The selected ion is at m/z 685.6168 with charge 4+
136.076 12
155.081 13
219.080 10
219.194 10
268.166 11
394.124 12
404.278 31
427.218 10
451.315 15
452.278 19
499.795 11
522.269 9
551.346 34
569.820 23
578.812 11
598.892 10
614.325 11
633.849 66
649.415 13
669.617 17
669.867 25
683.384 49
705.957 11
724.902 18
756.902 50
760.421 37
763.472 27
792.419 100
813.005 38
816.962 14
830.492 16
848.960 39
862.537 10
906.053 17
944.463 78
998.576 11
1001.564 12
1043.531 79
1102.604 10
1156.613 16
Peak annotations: Y immonium at 136.076 | internal AM[+15.9949] at 219.080 | internal YDD at 394.124 | y1 at 451.315 | b1 at 452.278 | b2 at 551.346 | y7 2+ at 569.820 | y8 2+ at 633.849 | parent-CH4SO 4+ at 669.617 | parent-CH4SO 4+ iso1 at 669.867 | y9 2+ at 683.384 | y10-CH4SO 2+ at 724.902 | y10 2+ at 756.902 | y11-CH4SO 2+ at 760.421 | y11 2+ at 792.419 | y12-CH4SO 2+ at 816.962 | y12 2+ at 848.960 | b5 at 944.463 | b6 at 1043.531 | b7 at 1156.613
Candidate: [+304.2054]-FVYDDVIAM[+15.9949]VQEATETRK[+304.2054]
Assignment confidence: 99%
Alternatives: none
Modified residues: an iTRAQ 8-plex tag on the N-terminus, oxidation on M9 and an iTRAQ 8-plex tag on K18
Elemental formula: C107[13C]14H195N29[15N]2O38S
Theoretical neutral mass: 2738.4410 Da
Backbone bonds with an ion: 10 of 17
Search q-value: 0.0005
Taxon: Phaeodactylum tricornutum
Measured neutral mass: 2738.438 Da
Order not fixed by the main ion series: Y3-D5, E12-R17

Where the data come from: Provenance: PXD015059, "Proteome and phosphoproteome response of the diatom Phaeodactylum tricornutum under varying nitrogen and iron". Sample species: Phaeodactylum tricornutum. Sample details: material: cells. Proteins were cut into peptides with trypsin. Acquisition instrument: LTQ Orbitrap Velos.